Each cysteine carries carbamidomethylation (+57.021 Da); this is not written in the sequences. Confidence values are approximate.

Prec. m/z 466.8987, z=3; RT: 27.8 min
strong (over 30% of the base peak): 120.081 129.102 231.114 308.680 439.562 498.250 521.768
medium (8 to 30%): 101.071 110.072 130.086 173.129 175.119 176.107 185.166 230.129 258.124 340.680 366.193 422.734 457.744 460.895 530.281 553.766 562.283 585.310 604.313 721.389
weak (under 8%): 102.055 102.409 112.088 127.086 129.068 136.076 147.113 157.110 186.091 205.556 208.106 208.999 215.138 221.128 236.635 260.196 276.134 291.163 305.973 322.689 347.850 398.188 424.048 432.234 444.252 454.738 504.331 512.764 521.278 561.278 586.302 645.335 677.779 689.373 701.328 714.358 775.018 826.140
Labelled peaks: 175.12 = y1, 340.68 = y5^2, 398.19 = y6^2, 454.74 = y7^2, 498.25 = y8^2, 562.28 = y9^2, 276.13 = b2, 604.31 = b5, 157.11 = y1-18, 231.11 = y3-17^2, 308.68 = y5-64^2, 366.19 = y6-64^2, 422.73 = y7-64^2, 530.28 = y9-64^2, 553.77 = y9-17^2, 258.12 = b2-18, 586.30 = b5-18, 701.33 = b6-18, 101.07 = a1, 460.90 = parent-18^3, 112.09 = imm R-17, 120.08 = imm F
Assignment: QFQSLDTTM(ox)RR
Estimated probability: 99%
Mods: oxidation on M9
Elemental formula: C57H95N19O20S
Precursor mass error: +1.5 ppm
Bond coverage: 6 of 10
Protein match: Formimidoyltransferase-cyclodeaminase (FTCD, O95954)
Species: Homo sapiens
Precursor neutral mass: 1397.674 Da
Stretches of unproven order: Q1-F2, T7-R10

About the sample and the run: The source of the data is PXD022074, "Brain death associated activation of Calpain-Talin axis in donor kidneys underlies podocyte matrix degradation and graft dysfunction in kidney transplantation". The sample is from Homo sapiens. Recorded for this sample: run type: fraction series; material: kidney cortex biopsy, pooled; fraction: gel slice 12. Enzyme: trypsin. Instrument: Q Exactive HF.